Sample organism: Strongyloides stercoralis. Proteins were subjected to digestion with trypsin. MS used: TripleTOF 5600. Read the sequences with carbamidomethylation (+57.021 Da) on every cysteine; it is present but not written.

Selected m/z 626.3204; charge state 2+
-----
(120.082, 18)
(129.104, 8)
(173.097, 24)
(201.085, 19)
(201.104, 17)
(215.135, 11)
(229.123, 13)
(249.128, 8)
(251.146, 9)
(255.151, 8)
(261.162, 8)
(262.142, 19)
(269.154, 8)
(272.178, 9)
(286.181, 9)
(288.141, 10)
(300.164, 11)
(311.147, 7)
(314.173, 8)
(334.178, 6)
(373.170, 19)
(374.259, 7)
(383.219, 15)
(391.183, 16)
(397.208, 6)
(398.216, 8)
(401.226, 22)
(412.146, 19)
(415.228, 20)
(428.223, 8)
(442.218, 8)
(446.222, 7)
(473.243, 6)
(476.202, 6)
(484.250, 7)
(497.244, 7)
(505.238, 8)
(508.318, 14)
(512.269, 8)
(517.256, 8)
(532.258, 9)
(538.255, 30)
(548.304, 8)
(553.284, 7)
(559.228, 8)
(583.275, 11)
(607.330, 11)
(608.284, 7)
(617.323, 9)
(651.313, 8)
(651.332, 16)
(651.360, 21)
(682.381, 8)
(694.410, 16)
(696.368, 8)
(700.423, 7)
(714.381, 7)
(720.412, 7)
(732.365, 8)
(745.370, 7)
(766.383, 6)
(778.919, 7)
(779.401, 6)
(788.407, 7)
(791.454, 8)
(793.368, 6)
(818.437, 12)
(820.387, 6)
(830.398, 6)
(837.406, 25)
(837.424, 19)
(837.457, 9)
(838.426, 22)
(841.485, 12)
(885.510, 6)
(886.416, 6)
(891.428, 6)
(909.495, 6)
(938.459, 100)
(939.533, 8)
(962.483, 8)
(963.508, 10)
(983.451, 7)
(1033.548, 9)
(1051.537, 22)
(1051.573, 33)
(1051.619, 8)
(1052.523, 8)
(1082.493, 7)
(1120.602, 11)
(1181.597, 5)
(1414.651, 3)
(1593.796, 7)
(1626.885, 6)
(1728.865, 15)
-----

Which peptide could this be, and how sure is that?
AEITWLFEDK
Est. probability: 99%
Next best: none in contention

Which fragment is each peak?
120.08 Imm-F, 201.09 b2, 262.14 y2, 286.18 a3, 314.17 b3, 373.17 y3-H2O, 391.18 y3, 397.21 b4-H2O, 538.26 y4, 617.32 p-H2O 2+, 651.33 y5, 696.37 b6-H2O, 714.38 b6, 820.39 y6-NH3, 837.41 y6, 938.46 y7, 1033.55 y8-H2O, 1051.54 y8